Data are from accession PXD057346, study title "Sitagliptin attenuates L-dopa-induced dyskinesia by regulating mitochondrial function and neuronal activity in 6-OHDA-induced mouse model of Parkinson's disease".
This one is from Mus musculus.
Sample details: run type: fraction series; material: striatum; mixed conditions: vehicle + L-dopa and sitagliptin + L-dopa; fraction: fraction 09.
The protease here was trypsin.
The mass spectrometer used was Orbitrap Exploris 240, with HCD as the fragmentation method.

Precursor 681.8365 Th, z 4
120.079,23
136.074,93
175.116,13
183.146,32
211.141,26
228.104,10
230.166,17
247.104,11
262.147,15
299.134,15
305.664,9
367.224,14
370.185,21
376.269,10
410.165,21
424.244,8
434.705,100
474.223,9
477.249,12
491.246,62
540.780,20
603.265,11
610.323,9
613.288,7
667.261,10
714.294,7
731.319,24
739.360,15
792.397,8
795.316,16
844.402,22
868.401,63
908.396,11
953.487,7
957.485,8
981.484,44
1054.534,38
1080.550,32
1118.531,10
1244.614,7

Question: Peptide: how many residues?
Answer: Its length is 20 residues.

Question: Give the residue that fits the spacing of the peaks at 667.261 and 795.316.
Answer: The distance between the peaks is 128.055, which fits the residue mass of glutamine (Q), 128.059.

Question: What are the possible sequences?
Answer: [TMT6plex]-HGWEELVYYTVPLIQEM[Oxidation]ESR
Confidence: almost certain

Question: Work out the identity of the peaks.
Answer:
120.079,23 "?"
136.074,93 "imm(Y)"
175.116,13 "y1+"
183.146,32 "internal PL-CO"
211.141,26 "internal PL"
228.104,10 "?"
230.166,17 "cleaved tag"
247.104,11 "?"
262.147,15 "y2+"
299.134,15 "?"
305.664,9 "b3++"
367.224,14 "b1+"
370.185,21 "b4++"
376.269,10 "?"
410.165,21 "?"
424.244,8 "b2+"
434.705,100 "b5++"
474.223,9 "y4-CH4SO+"
477.249,12 "?"
491.246,62 "b6++"
540.780,20 "b7++"
603.265,11 "y5-CH4SO+"
610.323,9 "b3+"
613.288,7 "?"
667.261,10 "y5+"
714.294,7 "?"
731.319,24 "y6-CH4SO+"
739.360,15 "b4+"
792.397,8 "?"
795.316,16 "y6+"
844.402,22 "y7-CH4SO+"
868.401,63 "b5+"
908.396,11 "y7+"
953.487,7 "a6+"
957.485,8 "y8-CH4SO+"
981.484,44 "b6+"
1054.534,38 "y9-CH4SO+"
1080.550,32 "b7+"
1118.531,10 "y9+"
1244.614,7 "?"

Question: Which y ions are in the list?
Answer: y1, y2, y5, y6, y7 and y9.

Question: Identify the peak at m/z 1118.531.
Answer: Ion y9+ is the peak at m/z 1118.531: the last 9 residues (PLIQEMESR), charge 1+.

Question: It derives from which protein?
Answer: Protein NipSnap homolog 2 (Nipsnap2, O55126), residues 251 to 270.